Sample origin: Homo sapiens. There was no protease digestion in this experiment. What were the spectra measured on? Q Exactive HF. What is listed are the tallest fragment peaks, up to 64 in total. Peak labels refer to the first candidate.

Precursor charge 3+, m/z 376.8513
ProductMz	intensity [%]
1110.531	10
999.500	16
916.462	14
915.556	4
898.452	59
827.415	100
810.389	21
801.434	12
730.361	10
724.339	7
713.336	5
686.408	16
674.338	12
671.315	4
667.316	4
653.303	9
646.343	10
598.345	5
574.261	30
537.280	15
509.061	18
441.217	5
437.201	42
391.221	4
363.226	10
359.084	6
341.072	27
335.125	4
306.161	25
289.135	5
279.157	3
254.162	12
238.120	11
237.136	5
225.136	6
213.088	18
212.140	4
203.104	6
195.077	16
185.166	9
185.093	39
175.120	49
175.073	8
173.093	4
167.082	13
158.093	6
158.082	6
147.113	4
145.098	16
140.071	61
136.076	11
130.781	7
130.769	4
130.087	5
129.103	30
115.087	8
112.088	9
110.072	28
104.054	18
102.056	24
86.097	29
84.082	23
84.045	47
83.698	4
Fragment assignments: 827.42 (y6) | 898.45 (y7) | 175.12 (y1) | 84.05 (imm(E-H2O)) | 437.20 (y3) | 574.26 (y4) | 110.07 (imm(H)) | 306.16 (y2) | 102.06 (a1) | 810.39 (y6-NH3) | 104.05 (imm(M)) | 213.09 (b2-H2O) | 999.50 (y8) | 145.10 (int(TA-CO)) | 537.28 (b5-H2O) | 254.16 (int(PR)) | 674.34 (b6-H2O) | 730.36 (y5) | 112.09 (imm(R-NH3)) | 653.30 (int(PRHMM)) | 203.10 (a2) | 158.09 (y1-NH3) | 713.34 (y5-NH3) | 441.22 (y7-NH3^2) | 289.14 (y2-NH3) | 173.09 (int(TA)) | 391.22 (int(PRH))
Proposed sequence: ETAPRHMMR (very strong)
Modifications: none
Chemical formula: C45H77N17O13S2
Explained intensity: 57%
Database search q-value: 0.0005
Source protein: YLP motif-containing protein 1 (YLPM1, P49750)
Species: Homo sapiens
Observed mass: 1127.532 Da